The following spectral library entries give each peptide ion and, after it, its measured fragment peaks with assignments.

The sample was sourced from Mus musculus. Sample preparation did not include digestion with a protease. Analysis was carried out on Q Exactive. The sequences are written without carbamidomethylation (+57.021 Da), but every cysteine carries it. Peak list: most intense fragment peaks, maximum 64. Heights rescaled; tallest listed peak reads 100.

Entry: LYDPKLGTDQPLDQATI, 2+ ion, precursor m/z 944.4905
129.102 43
132.102 9 y1
136.076 39 immonium Y
173.092 23 int(AT)
183.149 18 int(PL-CO)
187.108 10
187.144 13
200.103 12 int(QA)
201.123 18
211.144 17 int(PL)
215.139 12 y2-H2O
226.155 46 int(PK)
233.149 40 y2
244.092 33 int(DQ)
249.160 59 a2
277.154 25 b2
283.142 8
286.176 13 y3-H2O
315.130 20 int(DQA)
326.171 46 int(PLD)
341.182 12 int(DPK)
343.197 17
392.182 39 b3
414.234 18 y4-H2O
416.176 14 int(DQAT)
432.245 8 y4
454.227 37 int(DQPL)
525.267 28 int(PLDQA)
529.260 12 y5-H2O
597.309 12
608.303 19
612.336 35 int(PKLGTD)
626.314 16 int(PLDQAT)
643.343 13
712.405 12 b6-H2O
722.382 11
723.372 14
730.415 23 b6
740.393 100
757.409 39 y7
855.419 30
870.438 9
916.449 8
950.532 27
1003.509 19 b9
1065.556 62
1082.572 16
1131.568 69 b10
1193.614 19
1212.637 26
1228.625 15 b11
1264.650 36
1341.703 23 b12
1347.671 21
1365.692 18
1379.677 11
1456.725 21 b13
1477.783 28
1496.800 70 y14
1584.790 19 b14
1637.806 14 b15-H2O
1655.827 37 b15
1756.880 15 b16
1870.950 12
ID confidence: very strong, 99%

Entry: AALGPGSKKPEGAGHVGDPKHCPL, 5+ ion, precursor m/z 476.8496
102.055 3 immonium E
110.071 10 immonium H
115.087 31 a2
120.067 3
120.081 23
127.086 6 int(GP-CO)
129.102 21
136.075 3
143.081 18 b2
155.081 5 int(GP)
157.133 9 int(AL-CO)
171.112 4 int(LG)
175.086 8
185.128 3 int(AL)
226.154 6 int(KP)
229.154 37 y2
231.123 4
263.139 4
298.096 6 int(HC)
306.159 6
334.154 3
345.202 3
389.185 9 y3
429.269 3
496.132 21
523.243 7 int(PKHC)
523.771 8
524.260 6
526.242 4 y4
555.321 3
618.307 21
638.308 3
695.284 3
705.382 8
733.378 3
751.390 100 y6
787.362 3
804.385 12
820.353 11
923.434 5 y8
948.454 4
953.460 3
1018.539 8
1075.556 8
1103.553 24
1145.600 6
1202.624 9
1216.633 8
1220.591 9
1317.650 49
1344.632 5 y13
1356.659 5
1374.654 62
1487.752 33
1570.731 8 y15
1629.827 15 b18
1698.824 3 y16
1839.883 8
1896.901 16 y18-NH3
1970.980 16 y19
2009.983 6
2068.025 60 y20
2125.046 78 y21
2238.138 21 y22
ID confidence: very strong, 99%

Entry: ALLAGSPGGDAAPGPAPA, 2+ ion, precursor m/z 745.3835
101.069 4
102.055 5
110.071 8
120.081 11
129.102 20
133.043 3
136.076 10
141.102 3
147.076 4
155.081 8 int(PG)
157.133 3 a2
169.097 5 y2-H2O
173.128 4
185.128 7 b2
187.107 100 y2
201.123 4
212.103 4 int(PGG)
215.138 4
229.154 3
252.134 8 int(PGP)
258.144 3 y3
295.176 13
298.212 6 b3
323.171 38 int(APGP)
327.130 10 int(PGGD)
355.197 7 y4
380.155 5
398.165 4 int(PGGDA)
400.219 4
412.219 3 y5
441.208 3
451.229 5
469.202 11 int(PGGDAA)
485.210 5
495.289 4 b6-H2O
509.271 56 y6
513.306 3 b6
516.261 6
565.344 3
580.310 4 y7
595.242 3
613.251 3
701.338 6
717.369 10
718.363 3
727.348 5
763.377 6
779.366 3
791.364 7
797.373 4
821.413 3 b10-H2O
850.412 6
868.411 4
892.452 5 b11-H2O
910.462 5 b11
935.470 3
945.481 3
962.541 4
963.489 9 b12-H2O
977.463 5 y12
981.498 11 b12
999.517 4
1135.573 4 b14
1303.663 3 b16
ID confidence: very strong, 99%

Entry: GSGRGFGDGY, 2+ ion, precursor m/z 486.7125
101.069 18
102.055 18
104.053 11
110.071 36
115.087 13
120.066 13
120.081 24 immonium F
129.102 100
130.050 18
136.076 81 immonium Y
145.060 12 b2
147.076 38
147.113 11
165.055 32
171.112 14
173.092 11
173.128 14
175.119 24
182.081 64 y1
185.092 15
185.165 15
187.107 21
193.097 22
197.128 11
199.180 41
201.123 20
203.102 11
215.139 32
226.154 12
227.175 40
229.154 40
231.133 13
239.102 34 y2
240.134 17
243.134 13
244.164 12
258.143 22
260.160 33
272.173 12
311.145 26
358.184 12 b4
371.231 33
442.278 13
451.229 15
459.267 17
468.295 15
509.282 16
534.280 18 a6
562.272 17 b6
619.295 14 b7
734.320 66 b8
745.367 22
759.421 13
763.347 13 a9
791.339 51 b9
810.350 16 y8-H2O
828.355 17 y8
828.394 15
841.420 14
851.376 11
908.398 17
1222.622 23
1319.678 33
1327.630 12
ID confidence: very strong, 99%